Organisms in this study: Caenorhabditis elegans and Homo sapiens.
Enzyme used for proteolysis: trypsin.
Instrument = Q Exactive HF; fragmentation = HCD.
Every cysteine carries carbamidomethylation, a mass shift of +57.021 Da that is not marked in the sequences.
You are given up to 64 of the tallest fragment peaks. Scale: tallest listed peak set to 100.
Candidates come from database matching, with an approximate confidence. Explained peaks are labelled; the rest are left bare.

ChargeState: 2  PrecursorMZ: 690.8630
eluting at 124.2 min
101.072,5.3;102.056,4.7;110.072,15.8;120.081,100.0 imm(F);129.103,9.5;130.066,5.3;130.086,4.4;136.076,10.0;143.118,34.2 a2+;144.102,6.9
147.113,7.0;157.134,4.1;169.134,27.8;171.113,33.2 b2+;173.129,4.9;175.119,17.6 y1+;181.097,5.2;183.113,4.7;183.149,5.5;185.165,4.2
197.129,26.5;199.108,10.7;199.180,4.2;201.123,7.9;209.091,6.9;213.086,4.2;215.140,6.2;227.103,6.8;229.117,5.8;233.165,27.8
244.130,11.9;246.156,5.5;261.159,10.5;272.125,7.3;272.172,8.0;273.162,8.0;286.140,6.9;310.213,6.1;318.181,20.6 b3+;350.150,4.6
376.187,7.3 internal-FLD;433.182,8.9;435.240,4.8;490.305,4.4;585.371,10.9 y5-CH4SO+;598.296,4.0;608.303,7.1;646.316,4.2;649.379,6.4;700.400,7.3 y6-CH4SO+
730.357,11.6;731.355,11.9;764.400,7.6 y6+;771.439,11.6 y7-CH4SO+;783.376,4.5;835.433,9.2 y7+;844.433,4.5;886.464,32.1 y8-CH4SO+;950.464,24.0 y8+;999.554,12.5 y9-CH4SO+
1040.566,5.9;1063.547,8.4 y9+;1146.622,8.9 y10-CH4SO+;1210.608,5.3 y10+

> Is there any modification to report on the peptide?
Yes: oxidation on M9.

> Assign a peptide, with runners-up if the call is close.
AVFLDADTM[+15.9949]IIR
Match confidence: very high, 99%